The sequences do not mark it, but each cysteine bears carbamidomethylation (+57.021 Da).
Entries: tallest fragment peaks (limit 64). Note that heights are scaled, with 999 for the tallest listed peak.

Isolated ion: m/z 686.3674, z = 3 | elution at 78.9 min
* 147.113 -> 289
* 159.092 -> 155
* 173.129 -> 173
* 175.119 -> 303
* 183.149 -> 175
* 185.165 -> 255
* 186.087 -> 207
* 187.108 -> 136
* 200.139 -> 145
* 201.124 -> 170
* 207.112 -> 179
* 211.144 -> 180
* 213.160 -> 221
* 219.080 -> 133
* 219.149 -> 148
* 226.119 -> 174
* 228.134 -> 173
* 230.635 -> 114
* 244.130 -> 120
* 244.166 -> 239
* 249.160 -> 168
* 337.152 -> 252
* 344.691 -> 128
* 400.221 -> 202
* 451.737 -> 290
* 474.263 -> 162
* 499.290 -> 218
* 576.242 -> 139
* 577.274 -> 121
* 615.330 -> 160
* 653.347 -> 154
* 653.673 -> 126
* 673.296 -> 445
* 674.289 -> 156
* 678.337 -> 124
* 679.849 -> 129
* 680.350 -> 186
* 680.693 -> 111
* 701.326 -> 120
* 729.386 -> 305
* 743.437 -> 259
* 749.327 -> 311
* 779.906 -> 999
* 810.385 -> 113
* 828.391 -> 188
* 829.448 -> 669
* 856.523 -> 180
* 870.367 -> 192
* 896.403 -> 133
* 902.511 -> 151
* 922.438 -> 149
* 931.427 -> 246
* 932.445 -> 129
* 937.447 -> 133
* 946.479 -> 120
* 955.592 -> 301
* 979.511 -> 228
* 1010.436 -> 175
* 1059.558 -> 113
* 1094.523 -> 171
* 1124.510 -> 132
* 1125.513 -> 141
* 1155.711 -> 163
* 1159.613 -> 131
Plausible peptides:
  VGDKVTVEVLDVDLDRER, 99%
Formula: C87H149N25O32 | Intensity explained: 33% | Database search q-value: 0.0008 | Precursor neutral mass: 2056.080 Da | Order taken from the database: G2-K4, V9-D11, V12-D13, L14-D15, R16-E17
Peak annotations: 779.906 y13²⁺, 829.448 y14²⁺, 729.386 y12²⁺, 175.119 y1, 451.737 y7²⁺, 979.511 y17²⁺, 499.290 b5, 400.221 b4, 680.350 y11²⁺ 13C, 615.330 y10²⁺, 653.347 y17³⁺, 679.849 y11²⁺, 344.691 y5²⁺, 244.130 a3, 230.635 y3²⁺, 680.693 p-NH3³⁺

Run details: Protein digestion was performed with trypsin.